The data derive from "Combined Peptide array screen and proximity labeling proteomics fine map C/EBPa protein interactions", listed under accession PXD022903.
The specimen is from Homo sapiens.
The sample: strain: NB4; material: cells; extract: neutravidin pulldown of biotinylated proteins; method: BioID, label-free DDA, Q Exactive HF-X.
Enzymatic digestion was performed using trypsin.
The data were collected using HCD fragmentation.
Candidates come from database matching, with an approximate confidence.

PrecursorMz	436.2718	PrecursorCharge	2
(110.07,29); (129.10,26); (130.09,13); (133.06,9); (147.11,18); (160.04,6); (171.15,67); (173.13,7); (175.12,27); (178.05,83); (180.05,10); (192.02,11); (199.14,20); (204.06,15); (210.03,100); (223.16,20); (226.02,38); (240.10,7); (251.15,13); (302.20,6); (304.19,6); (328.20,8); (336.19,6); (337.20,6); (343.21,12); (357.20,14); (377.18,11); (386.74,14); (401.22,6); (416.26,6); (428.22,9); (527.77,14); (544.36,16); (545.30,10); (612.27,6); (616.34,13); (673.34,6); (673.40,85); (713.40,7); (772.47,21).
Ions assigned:
- y1, 147.11
- y4, 544.36
- y5, 673.40
- y5^2, 337.20
- y6, 772.47
- y6^2, 386.74
- b2, 199.14
- y1-H2O, 129.10
- y1-NH3, 130.09
- y5-H2O^2, 328.20
- a2, 171.15
Shortlist: {"VVEQLRK": 0.90}
Modifications: none
Chemical formula: C38H70N12O11
Calculated mass: 870.5287 Da
Mass error: +0.4 ppm
Bond coverage: 4 of 6
Protein's organism: Homo sapiens
Measured neutral mass: 870.529 Da
Residues the ladder does not order: Q4-R6